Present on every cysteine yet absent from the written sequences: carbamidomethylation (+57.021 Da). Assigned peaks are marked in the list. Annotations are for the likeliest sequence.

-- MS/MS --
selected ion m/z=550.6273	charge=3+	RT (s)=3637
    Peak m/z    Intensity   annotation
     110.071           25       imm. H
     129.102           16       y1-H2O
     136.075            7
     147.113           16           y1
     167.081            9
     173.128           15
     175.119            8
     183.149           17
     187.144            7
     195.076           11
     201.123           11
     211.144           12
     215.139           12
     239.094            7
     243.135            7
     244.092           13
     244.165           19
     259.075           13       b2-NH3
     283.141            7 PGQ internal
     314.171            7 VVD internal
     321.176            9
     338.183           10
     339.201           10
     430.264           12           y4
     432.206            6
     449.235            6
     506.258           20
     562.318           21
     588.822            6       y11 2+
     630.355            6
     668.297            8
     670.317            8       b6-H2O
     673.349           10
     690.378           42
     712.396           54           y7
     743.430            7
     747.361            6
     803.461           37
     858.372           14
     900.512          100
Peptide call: QM[Oxidation]VVDVLHPGQPSVK (confidence 90%)
Chemical formula: C72H120N20O22S
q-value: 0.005
From protein: 40S ribosomal protein S24 (g.12847, A0A1B6FSB9)
Neutral mass: 1648.860 Da
Order taken from the database: Q1-V4, D5-H8, P9-Q11, P12-V14

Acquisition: Experimental condition: organism: Lepyronia quadrangularis; material: spermatostyles (pooled from several males); extract: SDS-PAGE gel slice, in-gel tryptic digest; fraction: gel slice 4. For digestion, trypsin was used. Instrument | Orbitrap Fusion Lumos.